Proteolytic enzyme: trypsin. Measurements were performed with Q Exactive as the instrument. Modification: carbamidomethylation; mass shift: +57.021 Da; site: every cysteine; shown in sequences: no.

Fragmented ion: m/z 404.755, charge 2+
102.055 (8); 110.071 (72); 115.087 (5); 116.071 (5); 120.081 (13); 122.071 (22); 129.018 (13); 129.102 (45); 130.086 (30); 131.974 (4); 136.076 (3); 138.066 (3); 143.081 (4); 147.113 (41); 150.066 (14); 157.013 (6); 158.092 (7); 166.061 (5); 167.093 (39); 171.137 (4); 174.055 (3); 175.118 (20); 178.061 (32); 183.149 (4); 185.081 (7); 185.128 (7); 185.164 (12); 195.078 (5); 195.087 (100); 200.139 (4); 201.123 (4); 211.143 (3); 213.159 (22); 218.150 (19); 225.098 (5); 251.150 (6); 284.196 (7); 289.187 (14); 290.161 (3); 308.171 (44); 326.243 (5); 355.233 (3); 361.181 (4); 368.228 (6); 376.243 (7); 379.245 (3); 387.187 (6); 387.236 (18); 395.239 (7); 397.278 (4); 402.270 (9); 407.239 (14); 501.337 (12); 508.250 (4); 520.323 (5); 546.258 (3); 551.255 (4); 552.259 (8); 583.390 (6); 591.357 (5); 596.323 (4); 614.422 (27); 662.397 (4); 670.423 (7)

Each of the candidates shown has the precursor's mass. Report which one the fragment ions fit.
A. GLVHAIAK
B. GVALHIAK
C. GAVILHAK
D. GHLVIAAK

The answer is D, GHLVIAAK. Match counts for b and y ions: 7 for A, 5 for B, 5 for C and 13 for D.

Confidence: 99%
Fragment ions: y1 147.113 | y2 218.150 | y3 289.187 | y4 402.270 | y5 501.337 | y6 614.422 | y7++ 376.243 | b2 195.087 | b3 308.171 | b4 407.239 | b5 520.323 | b6 591.357 | b7 662.397 | y1-H2O 129.102 | y1-NH3 130.086 | y2-H2O 200.139 | y2-NH3 201.123 | b3-H2O 290.161 | a2 167.093 | a4 379.245 | int. AA-CO 115.087 | int. AA 143.081 | int. IA 185.128 | int. LV-CO 185.164 | int. LV 213.159 | int. HL 251.150 | int. VIA 284.196 | int. LVI 326.243 | int. VIAA 355.233 | int. LVIA 397.278 | H immonium 110.071